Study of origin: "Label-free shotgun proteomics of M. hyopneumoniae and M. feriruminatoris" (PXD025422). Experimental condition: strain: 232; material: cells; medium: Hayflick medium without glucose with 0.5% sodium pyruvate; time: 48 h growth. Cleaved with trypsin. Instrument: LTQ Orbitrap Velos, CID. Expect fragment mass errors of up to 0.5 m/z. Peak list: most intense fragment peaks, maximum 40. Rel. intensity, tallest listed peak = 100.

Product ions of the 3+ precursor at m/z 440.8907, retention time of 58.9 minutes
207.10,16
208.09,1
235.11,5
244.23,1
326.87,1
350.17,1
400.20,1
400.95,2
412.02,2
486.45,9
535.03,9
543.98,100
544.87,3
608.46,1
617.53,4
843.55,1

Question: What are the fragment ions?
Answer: 244.23 = y2 +PK, 486.45 = y9++, 543.98 = y10++ +D, 617.53 = y11++ +F, 412.02 = y11+++, 235.11 = b2 +SF, 350.17 = b3 +D, 535.03 = y10-H2O++, 207.10 = a2

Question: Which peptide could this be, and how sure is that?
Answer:
* SFDTAFHGTIPK, 0.99

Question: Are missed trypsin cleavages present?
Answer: None.